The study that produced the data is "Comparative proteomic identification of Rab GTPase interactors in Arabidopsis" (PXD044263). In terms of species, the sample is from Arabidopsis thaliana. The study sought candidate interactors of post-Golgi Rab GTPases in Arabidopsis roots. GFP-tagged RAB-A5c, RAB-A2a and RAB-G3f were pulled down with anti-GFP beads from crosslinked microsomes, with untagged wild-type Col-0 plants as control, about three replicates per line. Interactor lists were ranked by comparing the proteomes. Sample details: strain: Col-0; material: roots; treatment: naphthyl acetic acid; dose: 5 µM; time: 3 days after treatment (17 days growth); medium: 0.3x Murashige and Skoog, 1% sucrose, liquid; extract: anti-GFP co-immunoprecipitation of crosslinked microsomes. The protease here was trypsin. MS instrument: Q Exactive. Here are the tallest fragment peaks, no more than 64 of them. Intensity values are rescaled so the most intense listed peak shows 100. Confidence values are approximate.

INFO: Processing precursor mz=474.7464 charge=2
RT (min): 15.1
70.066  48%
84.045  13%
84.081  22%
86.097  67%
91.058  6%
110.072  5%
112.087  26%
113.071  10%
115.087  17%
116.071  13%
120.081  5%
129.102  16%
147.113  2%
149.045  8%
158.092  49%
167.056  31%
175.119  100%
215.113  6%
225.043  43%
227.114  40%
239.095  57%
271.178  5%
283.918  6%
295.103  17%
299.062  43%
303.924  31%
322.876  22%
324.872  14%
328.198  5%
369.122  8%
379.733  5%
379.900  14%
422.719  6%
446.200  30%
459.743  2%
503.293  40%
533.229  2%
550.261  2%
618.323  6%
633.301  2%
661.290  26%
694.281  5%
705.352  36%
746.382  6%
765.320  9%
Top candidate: SRSDSQLR (prob. 99%)
Mods: none | Molecular formula: C36H65N15O15 | Monoisotopic mass: 947.4785 Da | Explained intensity: 48% | Bonds covered: 6 of 7 | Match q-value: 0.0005 | Measured neutral mass: 947.478 Da | Order taken from the database: S1-R2
Interpreted peaks:
immonium Q-NH3: 84.05
immonium L/I: 86.10
immonium R-NH3: 112.09
y1-NH3: 158.09
y1: 175.12
b2-NH3: 227.11
y2-NH3: 271.18
y7-NH3²⁺: 422.72
b4: 446.20
y4: 503.29
b5: 533.23
y5: 618.32
b6: 661.29
y6: 705.35